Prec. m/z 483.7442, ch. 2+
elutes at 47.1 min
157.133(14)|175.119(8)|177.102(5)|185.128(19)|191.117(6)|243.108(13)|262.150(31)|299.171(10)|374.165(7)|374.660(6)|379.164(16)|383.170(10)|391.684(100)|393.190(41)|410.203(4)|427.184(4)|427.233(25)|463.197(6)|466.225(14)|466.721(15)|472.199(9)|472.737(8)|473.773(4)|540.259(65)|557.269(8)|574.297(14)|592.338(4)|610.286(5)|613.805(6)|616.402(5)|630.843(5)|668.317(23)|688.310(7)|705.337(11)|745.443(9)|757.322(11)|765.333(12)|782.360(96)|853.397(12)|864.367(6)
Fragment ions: 391.684 = y6++; 782.360 = y6; 540.259 = y4; 393.190 = y3; 262.150 = y2; 427.233 = b4; 668.317 = y5; 185.128 = b2; 574.297 = b5; 157.133 = a2; 243.108 = int. NQ; 853.397 = y7; 765.333 = y6-NH3; 705.337 = b6; 299.171 = b3; 383.170 = y6-NH3++; 175.119 = y1; 557.269 = b5-NH3; 688.310 = b6-NH3; 410.203 = b4-NH3
Matches:
1. LANQFMSR: 0.99
Modified residues: none
Calculated mass: 965.4753 Da
Mass error: -1.5 ppm
Bonds covered: 7 of 7
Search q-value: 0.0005
Observed mass: 965.474 Da
Order taken from the database: none

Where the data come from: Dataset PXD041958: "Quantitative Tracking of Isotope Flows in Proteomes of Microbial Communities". The study develops a proteomic stable isotope probing method that identifies and quantifies 15N incorporation into thousands of proteins from microbial community samples. It was validated with acid mine drainage biofilm standards of known 15N enrichment and then used to follow 15N flow from established into regrowing biofilms over time. These runs are repeat injections of one dynamic SIP sample at the first time point. Sample conditions: organism: acid mine drainage microbial community; material: biofilm; time: time point 0; setting: laboratory bioreactor, 40 °C, aerobic. The protein sample was treated with trypsin for digestion. The spectra come from LTQ Orbitrap Velos, and fragmentation was by CID.